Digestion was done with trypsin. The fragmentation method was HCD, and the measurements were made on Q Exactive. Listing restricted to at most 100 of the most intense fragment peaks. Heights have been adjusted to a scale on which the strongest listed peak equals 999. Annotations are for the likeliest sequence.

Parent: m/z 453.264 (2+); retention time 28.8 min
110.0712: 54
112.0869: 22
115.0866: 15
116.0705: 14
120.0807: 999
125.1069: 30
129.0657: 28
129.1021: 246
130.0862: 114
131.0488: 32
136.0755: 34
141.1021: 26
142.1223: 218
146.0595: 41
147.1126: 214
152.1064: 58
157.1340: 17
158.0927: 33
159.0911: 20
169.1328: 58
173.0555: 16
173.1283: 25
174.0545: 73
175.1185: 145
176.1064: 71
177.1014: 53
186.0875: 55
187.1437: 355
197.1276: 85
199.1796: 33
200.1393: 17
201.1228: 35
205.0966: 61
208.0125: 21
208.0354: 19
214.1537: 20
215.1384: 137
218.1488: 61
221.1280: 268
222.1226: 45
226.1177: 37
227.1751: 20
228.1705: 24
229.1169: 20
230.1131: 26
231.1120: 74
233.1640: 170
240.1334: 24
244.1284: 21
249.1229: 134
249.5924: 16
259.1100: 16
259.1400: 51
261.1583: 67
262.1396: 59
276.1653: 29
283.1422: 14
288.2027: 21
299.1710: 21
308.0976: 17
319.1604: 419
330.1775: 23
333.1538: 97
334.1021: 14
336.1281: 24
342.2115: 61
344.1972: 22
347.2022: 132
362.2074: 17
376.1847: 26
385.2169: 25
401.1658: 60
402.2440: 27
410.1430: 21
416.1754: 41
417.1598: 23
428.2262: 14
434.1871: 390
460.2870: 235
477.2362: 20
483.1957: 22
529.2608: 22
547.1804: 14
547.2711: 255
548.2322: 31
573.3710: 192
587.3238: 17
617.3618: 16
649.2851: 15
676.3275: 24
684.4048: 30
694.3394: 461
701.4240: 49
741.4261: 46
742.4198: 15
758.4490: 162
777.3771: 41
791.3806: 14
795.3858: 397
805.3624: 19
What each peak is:
m/z 175.12: y1 +R
m/z 276.17: y2 +T
m/z 347.20: y3 +A
m/z 460.29: y4 +L
m/z 573.37: y5 +I
m/z 701.42: y6 +Q
m/z 758.45: y7 +G
m/z 205.10: b2 +FG
m/z 333.15: b3 +Q
m/z 158.09: y1-17
m/z 259.14: y2-17
m/z 330.18: y3-17
m/z 684.40: y6-17
m/z 342.21: y6-18(2+)
m/z 741.43: y7-17
m/z 428.23: b4-18
m/z 177.10: a2
m/z 299.17: internal-GQI
m/z 112.09: imm(R-17)
m/z 120.08: imm(F)
Rank 1: FGQILATR
Probability: 0.99
Alternative assignments: none close
Elemental formula: C41H68N12O11; Theoretical neutral mass: 904.5131 Da; Intensity explained: 30%; Cleavages seen: 7 of 7; Order not shown by the fragments: none